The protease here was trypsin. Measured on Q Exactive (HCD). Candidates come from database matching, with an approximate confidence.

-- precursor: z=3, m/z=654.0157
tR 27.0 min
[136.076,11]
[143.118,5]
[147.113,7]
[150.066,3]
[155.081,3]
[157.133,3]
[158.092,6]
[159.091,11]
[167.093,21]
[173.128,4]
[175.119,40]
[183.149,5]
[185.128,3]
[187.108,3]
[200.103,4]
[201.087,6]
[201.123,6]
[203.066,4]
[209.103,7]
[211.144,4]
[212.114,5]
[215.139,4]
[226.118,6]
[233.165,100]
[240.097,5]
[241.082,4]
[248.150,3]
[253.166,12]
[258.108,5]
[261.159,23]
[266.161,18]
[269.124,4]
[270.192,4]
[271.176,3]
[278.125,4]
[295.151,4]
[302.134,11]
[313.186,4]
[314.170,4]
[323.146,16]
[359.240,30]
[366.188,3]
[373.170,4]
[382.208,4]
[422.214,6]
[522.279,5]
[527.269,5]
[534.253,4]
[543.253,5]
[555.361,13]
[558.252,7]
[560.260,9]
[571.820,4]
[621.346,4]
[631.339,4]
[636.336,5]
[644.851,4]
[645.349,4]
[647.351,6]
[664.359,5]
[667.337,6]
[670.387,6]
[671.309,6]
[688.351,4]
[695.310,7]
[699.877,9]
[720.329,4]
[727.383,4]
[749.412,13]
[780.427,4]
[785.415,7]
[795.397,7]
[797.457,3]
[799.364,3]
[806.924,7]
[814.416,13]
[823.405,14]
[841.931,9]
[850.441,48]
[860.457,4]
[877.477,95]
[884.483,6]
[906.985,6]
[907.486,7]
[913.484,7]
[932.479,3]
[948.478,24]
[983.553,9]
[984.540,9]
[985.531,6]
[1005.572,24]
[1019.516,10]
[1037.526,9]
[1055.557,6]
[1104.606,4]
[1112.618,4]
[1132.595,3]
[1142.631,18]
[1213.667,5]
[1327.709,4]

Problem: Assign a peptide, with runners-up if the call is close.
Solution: FLSDVANAHKPLSLYER - confident, 99%

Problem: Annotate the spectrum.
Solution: 175.12 -> y1, 667.34 -> y5, 780.43 -> y6, 877.48 -> y7, 1005.57 -> y8, 1142.63 -> y9, 571.82 -> y9++, 1213.67 -> y10, 1327.71 -> y11, 664.36 -> y11++, 699.88 -> y12++, 749.41 -> y13++, 806.92 -> y14++, 850.44 -> y15++, 906.99 -> y16++, 261.16 -> b2, 647.35 -> b12++, 158.09 -> y1-NH3, 860.46 -> y7-NH3, 841.93 -> y15-NH3++, 233.17 -> a2, 173.13 -> LS-CO internal, 183.15 -> PL-CO internal, 201.12 -> LS internal, 203.07 -> SD internal, 209.10 -> AH internal, 211.14 -> PL internal, 266.16 -> HK internal, 302.13 -> SDV internal, 323.15 -> NAH internal, 373.17 -> SDVA internal, 136.08 -> imm Y, 907.49 -> y16++ M+1
Looks chimeric with: ERQEQQEQDAAELAAVSSITHNR (4+, m/z 653.32): 527.27 -> y4, 543.25 -> b4, 671.31 -> b5, 727.38 -> y6, 799.36 -> b6, 814.42 -> y7, 913.48 -> y8, 1055.56 -> y10